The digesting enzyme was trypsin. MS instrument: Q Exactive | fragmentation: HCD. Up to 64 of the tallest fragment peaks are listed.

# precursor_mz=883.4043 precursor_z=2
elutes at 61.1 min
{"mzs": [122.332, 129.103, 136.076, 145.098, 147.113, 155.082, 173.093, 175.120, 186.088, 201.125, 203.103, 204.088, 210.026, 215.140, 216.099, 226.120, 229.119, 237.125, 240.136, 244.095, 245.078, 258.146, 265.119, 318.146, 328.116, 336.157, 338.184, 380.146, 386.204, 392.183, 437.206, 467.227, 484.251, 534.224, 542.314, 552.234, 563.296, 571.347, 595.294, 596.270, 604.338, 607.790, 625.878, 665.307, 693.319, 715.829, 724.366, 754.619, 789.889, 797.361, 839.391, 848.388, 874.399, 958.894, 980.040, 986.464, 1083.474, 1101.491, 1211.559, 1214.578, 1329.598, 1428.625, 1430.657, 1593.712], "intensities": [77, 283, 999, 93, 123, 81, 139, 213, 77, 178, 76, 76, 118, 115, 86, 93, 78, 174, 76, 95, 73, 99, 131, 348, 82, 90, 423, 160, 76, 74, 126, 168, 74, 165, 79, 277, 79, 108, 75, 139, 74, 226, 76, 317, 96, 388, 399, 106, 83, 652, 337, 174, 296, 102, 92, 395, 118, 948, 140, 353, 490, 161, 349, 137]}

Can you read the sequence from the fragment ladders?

The precursor's neutral mass is 1764.794 Da, given m/z 883.4043 and charge 2+.

From a start of water plus a proton (19.018), the y ions read from the C-terminal end:
y1 175.120: +156.102 = R
y2 338.184: +163.064 = Y
y3 467.227: +129.043 = E
y4 596.270: +129.043 = E
y5 724.366: +128.096 = K
y6 839.391: +115.025 = D
y7 986.464: +147.073 = F
y8 1101.491: +115.027 = D
y9 1214.578: +113.087 = L/I
y10 1329.598: +115.020 = D
y11 1430.657: +101.059 = T
y12 1593.712: +163.055 = Y
From the end of the y ladder to the whole peptide (MH+): 172.09 = a gap that could be A + T

b series (read from the N-terminus; start 1.007, a proton):
b2 173.093: +172.086 = a gap that could be A + T
b3 336.157: +163.064 = Y
b4 437.206: +101.049 = T
b5 552.234: +115.028 = D
b 1428.625: +876.391 = a gap, not read here
Between the last b ion and the whole peptide (MH+ - H2O): 319.17 = a gap that could be R + Y

What the steps support is (172.086 Da)YTDLDFDKEEYR; they leave the rest open. Mass does not tell L from I, so L stands for either.

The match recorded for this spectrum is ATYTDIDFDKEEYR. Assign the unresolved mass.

172.086: AT, 172.085 by calculation
Its calculated mass is 1764.784 Da, and the precursor gives 1764.794.

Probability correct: 0.99
Fragment annotation:
136.076: imm. Y
145.098: a2
155.082: b2-H2O
173.093: b2
175.120: y1
201.125: int DI-CO
229.119: int DI
237.125: int TY-CO
240.136: int KE-H2O
258.146: int KE
265.119: int TY
318.146: b3-H2O
336.157: b3
338.184: y2
380.146: int YTD
437.206: b4
467.227: y3
534.224: b5-H2O
552.234: b5
596.270: y4
607.790: y9++
715.829: y11++
724.366: y5
797.361: y12++
839.391: y6
874.399: precursor-H2O++
986.464: y7
1083.474: y8-H2O
1101.491: y8
1214.578: y9
1329.598: y10
1428.625: b12
1430.657: y11
1593.712: y12